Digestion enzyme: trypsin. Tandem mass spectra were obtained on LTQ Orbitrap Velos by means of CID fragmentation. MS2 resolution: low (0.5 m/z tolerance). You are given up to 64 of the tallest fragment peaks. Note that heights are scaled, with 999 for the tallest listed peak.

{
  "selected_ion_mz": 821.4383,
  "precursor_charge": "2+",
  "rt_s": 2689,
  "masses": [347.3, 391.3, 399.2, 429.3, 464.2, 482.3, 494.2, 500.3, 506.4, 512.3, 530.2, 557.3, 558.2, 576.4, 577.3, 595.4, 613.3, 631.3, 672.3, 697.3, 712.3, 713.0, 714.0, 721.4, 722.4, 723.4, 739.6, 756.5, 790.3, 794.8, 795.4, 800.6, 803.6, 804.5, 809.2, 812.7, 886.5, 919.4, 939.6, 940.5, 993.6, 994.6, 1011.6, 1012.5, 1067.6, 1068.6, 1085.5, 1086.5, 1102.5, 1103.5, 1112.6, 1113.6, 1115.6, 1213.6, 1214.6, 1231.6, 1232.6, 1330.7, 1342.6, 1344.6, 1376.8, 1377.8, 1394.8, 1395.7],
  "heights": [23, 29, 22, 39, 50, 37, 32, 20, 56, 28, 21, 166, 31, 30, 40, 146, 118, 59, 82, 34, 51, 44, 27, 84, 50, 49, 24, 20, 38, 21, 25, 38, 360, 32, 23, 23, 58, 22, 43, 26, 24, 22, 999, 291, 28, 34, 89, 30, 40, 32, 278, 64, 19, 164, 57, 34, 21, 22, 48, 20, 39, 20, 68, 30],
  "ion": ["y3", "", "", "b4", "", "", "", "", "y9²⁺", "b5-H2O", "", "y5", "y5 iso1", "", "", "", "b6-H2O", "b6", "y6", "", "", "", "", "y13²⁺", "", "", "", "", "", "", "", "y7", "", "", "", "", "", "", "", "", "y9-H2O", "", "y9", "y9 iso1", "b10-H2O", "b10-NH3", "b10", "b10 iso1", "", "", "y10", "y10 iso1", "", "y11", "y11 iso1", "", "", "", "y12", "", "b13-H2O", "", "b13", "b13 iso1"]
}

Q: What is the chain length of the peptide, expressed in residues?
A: Peptide length = 15 residues.

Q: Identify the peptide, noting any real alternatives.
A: LSVETTPNQDPLVTK
Posterior probability: 99%
Also possible: nothing close

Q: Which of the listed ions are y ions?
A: y3, y5, y6, y7, y9, y10, y11, y12 and y13.